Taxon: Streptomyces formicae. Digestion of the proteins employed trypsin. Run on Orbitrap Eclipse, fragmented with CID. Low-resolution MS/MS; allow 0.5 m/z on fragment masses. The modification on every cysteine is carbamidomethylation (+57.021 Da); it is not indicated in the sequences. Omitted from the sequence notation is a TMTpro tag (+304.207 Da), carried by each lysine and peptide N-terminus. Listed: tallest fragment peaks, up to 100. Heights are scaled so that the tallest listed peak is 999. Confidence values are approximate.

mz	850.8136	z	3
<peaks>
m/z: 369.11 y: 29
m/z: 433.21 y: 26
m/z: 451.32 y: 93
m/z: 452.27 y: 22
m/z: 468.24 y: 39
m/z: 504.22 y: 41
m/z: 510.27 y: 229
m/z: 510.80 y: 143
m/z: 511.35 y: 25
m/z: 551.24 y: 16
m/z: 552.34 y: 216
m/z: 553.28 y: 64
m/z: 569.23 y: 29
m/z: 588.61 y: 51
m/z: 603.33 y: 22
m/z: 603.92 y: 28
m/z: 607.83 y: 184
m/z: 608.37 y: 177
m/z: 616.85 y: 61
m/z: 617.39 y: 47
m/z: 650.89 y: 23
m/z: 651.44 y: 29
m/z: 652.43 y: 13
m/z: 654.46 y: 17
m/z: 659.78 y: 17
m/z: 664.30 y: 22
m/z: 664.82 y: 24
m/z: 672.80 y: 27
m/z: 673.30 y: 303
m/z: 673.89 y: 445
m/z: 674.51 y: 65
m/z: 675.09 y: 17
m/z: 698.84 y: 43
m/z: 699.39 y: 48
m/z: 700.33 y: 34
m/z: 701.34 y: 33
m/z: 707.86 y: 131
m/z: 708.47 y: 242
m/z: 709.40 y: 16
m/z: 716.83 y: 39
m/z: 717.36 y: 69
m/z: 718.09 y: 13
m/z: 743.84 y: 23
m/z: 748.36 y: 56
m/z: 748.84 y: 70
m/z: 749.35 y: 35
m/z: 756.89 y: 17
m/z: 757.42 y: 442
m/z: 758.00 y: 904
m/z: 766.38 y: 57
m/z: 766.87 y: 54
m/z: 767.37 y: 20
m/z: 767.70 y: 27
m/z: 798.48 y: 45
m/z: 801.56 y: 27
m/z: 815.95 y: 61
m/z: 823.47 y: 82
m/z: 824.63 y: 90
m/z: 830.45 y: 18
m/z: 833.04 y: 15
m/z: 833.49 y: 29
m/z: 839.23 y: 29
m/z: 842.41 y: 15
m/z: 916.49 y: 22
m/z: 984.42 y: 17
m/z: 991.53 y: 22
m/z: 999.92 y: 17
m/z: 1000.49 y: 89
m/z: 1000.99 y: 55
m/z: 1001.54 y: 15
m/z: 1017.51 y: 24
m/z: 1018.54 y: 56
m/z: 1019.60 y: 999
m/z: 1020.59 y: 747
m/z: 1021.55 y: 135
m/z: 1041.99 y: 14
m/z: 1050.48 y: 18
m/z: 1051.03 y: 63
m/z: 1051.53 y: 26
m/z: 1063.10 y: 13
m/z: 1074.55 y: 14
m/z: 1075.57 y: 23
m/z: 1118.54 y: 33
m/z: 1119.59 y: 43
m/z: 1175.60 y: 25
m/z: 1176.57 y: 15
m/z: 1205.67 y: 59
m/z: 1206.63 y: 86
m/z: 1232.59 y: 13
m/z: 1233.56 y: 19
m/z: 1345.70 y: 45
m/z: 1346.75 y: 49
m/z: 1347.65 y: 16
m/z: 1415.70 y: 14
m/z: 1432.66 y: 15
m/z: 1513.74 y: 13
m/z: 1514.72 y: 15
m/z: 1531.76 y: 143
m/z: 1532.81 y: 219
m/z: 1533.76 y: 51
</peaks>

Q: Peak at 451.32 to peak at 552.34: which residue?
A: A residue mass of 101.05, that of threonine (T), matches the observed gap of 101.02.

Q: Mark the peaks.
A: 451.32: y1, 552.34: y2, 651.44: y3, 823.47: y5, 1019.60: y7, 510.27: y7^2+, 1205.67: y9, 603.33: y9^2+, 504.22: b2, 801.56: b5, 916.49: b6, 1017.51: b7, 1175.60: b9, 1232.59: b10, 616.85: b10^2+, 1345.70: b11, 673.30: b11^2+, 716.83: b12^2+, 1531.76: b13, 607.83: b10-H2O^2+, 664.30: b11-H2O^2+, 707.86: b12-H2O^2+, 757.42: b13-H2O^2+, 1000.49: b7-NH3 or b18^2+, 452.27: y1 isotope, 553.28: y2 isotope, 652.43: y3 isotope, 1020.59: y7 isotope, 1176.57: b9 isotope

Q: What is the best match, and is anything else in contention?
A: QAPVTDTGTGISVPVGDVTK
Posterior probability: 99%
Lower-ranked matches: -

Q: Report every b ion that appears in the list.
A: b2, b5, b6, b7, b9, b10, b11, b12 and b13.

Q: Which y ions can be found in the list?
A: y1, y2, y3, y5, y7 and y9.

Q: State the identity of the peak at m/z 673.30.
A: The ion observed at m/z 673.30 is b11^2+. It represents the first 11 residues (QAPVTDTGTGI), charge 2+.

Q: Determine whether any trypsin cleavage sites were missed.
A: Missed cleavages: none.